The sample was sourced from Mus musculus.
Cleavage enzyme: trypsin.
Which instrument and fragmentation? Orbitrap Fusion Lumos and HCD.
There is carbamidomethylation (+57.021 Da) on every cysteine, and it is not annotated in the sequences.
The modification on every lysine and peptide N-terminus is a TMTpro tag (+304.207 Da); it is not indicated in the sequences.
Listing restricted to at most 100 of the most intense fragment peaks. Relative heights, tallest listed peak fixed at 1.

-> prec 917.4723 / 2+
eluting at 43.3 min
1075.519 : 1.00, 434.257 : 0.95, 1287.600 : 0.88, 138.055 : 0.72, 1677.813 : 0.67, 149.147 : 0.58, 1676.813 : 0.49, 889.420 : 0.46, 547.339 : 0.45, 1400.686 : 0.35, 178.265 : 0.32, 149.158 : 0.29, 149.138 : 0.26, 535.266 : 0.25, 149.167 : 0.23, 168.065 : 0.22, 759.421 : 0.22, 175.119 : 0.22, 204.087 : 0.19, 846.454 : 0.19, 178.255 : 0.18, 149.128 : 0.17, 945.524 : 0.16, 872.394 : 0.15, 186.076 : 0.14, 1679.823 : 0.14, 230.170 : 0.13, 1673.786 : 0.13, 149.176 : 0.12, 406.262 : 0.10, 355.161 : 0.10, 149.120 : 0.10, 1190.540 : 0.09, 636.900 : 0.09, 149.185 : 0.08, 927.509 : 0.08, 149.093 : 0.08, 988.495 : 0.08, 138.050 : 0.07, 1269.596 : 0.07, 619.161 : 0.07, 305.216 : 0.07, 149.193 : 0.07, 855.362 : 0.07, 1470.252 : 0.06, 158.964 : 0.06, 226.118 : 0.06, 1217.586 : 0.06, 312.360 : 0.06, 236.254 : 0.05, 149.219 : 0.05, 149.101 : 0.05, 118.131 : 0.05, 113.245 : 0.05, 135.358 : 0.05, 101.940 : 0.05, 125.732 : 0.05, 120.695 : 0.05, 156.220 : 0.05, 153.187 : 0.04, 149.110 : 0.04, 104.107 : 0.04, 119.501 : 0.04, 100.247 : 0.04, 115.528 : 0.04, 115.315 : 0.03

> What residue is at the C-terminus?
It is arginine (R).

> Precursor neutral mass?
Taking the proton mass 1.00728 off the m/z and then multiplying by 2 gives 1832.930 Da.

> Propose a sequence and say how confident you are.
ELPDSVPQECTVR (confidence 99%)

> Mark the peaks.
1075.519 (y9); 434.257 (b1); 1287.600 (y11); 889.420 (y7); 547.339 (b2); 1400.686 (y12); 535.266 (y4); 759.421 (b4); 175.119 (y1); 846.454 (b5); 945.524 (b6); 872.394 (y7-NH3); 406.262 (a1); 355.161 (internal-PQE); 1190.540 (y10); 927.509 (b6-H2O); 988.495 (y8); 1269.596 (y11-H2O); 305.216 (intact tag); 226.118 (internal-PQ)